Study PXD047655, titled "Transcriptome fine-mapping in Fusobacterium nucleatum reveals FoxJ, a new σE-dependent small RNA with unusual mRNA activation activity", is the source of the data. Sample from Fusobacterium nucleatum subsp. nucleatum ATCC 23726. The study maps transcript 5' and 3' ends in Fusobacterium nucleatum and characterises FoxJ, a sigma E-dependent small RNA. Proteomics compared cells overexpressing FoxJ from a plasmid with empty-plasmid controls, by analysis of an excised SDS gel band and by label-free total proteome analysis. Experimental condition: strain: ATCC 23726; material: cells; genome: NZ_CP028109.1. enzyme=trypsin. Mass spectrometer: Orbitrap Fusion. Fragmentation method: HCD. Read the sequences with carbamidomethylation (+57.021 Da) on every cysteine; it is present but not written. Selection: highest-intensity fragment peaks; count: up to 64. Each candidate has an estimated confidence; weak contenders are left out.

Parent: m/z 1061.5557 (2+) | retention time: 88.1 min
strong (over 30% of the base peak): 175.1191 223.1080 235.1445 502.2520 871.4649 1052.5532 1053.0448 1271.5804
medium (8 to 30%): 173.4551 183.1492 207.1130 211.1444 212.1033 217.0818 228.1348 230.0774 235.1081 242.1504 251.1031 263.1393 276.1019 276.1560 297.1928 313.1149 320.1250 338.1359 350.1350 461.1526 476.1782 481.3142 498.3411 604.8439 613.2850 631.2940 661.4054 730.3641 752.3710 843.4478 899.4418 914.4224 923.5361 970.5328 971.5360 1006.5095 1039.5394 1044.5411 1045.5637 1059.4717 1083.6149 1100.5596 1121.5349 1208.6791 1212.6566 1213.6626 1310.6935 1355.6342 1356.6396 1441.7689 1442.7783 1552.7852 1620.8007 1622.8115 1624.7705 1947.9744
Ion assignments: 175.1191 [y1] | 212.1033 [b3] | 228.1348 [GGL internal] | 481.3142 [y4-NH3] | 498.3411 [y4] | 661.4054 [y5] | 914.4224 [b11] | 923.5361 [y7] | 1052.5532 [precursor-H2O^2] | 1053.0448 [precursor-NH3^2] | 1208.6791 [y9] | 1622.8115 [y14-NH3] | 1624.7705 [b16] | 1947.9744 [b19]
Ranked matches:
1. PGGLGTATSGDREYVYPLLR 0.90
Mods: none
Precursor error: +5.4 ppm
Share of listed intensity explained: 25%
Backbone bonds with an ion: 6 of 19
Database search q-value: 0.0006
Neutral mass: 2121.097 Da